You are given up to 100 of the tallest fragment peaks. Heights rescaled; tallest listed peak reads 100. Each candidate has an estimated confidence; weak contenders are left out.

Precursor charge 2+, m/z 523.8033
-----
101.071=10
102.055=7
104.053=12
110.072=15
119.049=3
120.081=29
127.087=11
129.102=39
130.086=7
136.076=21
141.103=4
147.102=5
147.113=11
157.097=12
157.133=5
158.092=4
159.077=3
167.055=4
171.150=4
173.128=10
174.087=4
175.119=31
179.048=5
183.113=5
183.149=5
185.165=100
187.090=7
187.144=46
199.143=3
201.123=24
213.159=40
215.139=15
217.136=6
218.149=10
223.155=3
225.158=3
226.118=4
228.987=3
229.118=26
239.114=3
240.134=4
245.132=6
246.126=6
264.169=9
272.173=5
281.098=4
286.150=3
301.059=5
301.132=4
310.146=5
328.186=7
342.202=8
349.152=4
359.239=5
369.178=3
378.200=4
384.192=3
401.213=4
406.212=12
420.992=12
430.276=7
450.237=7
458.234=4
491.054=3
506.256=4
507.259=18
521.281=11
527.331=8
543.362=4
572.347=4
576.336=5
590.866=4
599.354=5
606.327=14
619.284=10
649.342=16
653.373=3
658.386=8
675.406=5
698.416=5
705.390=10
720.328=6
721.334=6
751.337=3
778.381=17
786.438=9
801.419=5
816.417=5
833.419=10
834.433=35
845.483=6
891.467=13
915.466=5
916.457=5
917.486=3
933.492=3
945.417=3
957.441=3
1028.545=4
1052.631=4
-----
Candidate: LVEVVTGMAK (fairly confident)
Chemical formula: C46H83N11O14S
Precursor mass error: +7.5 ppm
Backbone bonds with an ion: 8 of 9
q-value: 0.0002
Measured neutral mass: 1045.592 Da
Order not fixed by the main ion series: L1-V2
Identified fragments: 185.165 -> a2, 213.159 -> b2, 129.102 -> y1-18, 834.433 -> y8, 201.123 -> y2-17, 507.259 -> y5, 606.327 -> y6, 406.212 -> y4, 104.053 -> immonium M, 147.113 -> y1, 218.149 -> y2, 705.390 -> y7, 342.202 -> b3, 102.055 -> immonium E, 328.186 -> VEV internal, 130.086 -> y1-17, 245.132 -> y5-18(2+), 698.416 -> b7, 816.417 -> y8-18
Probably mixed in: GVLEQAFQR, 2+, precursor 524.28. Ions: 157.097 -> b2, 175.119 -> y1, 521.281 -> y4, 649.342 -> y5, 778.381 -> y6, 891.467 -> y7

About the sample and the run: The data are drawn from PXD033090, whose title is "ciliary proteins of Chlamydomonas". Sample species: Chlamydomonas reinhardtii. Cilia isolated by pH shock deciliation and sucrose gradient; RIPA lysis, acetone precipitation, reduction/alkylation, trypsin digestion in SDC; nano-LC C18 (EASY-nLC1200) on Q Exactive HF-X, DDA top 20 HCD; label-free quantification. Sample details: strain: 21gr (CC-1690, mt+); genotype: wild type; material: cilia. The sample was digested using trypsin. Precursor fragmentation: HCD.